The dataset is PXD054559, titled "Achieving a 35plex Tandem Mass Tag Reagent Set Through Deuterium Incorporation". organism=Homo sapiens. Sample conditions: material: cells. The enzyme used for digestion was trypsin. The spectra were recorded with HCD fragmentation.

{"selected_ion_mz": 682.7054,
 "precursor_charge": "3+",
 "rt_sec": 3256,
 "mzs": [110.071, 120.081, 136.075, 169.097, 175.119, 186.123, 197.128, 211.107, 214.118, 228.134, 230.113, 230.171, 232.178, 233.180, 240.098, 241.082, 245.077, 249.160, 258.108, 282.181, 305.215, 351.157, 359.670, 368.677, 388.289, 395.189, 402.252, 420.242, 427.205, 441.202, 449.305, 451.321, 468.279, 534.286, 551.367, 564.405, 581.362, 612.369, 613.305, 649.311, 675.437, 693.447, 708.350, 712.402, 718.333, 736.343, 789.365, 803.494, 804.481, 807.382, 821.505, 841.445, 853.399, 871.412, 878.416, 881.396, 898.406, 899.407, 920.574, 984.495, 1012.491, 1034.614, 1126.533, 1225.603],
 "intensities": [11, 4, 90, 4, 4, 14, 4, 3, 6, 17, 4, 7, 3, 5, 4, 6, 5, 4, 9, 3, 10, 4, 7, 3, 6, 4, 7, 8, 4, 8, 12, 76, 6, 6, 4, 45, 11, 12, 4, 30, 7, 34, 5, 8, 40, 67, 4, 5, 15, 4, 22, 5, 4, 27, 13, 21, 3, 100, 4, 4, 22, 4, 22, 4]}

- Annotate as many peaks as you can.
  y1 = 451.321, y2 = 564.405, y3 = 693.447, y4 = 821.505, y5 = 920.574, y6 = 1034.614, b1 = 420.242, b2 = 534.286, b3 = 649.311, b4 = 736.343, b5 = 899.407, b6 = 1012.491, b7 = 1126.533, b8 = 1225.603, y3-H2O = 675.437, y4-H2O = 803.494, y4-NH3 = 804.481, y4-H2O++ = 402.252, b4-H2O = 718.333, b5-H2O = 881.396, a4 = 708.350, a5 = 871.412, a6 = 984.495, internal-NV-CO = 186.123, internal-NV = 214.118, internal-IN = 228.134, internal-QE-CO = 230.113, internal-QE-H2O = 240.098, internal-QE = 258.108, immonium Y = 136.075, intact tag = 305.215

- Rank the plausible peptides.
  (+304.21)-DNDSYINVQEIK(+304.21) - almost certain, 99%

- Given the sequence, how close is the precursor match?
  The theoretical m/z is 682.7048, which gives an error of +0.8 ppm.

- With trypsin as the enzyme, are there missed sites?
  It has none.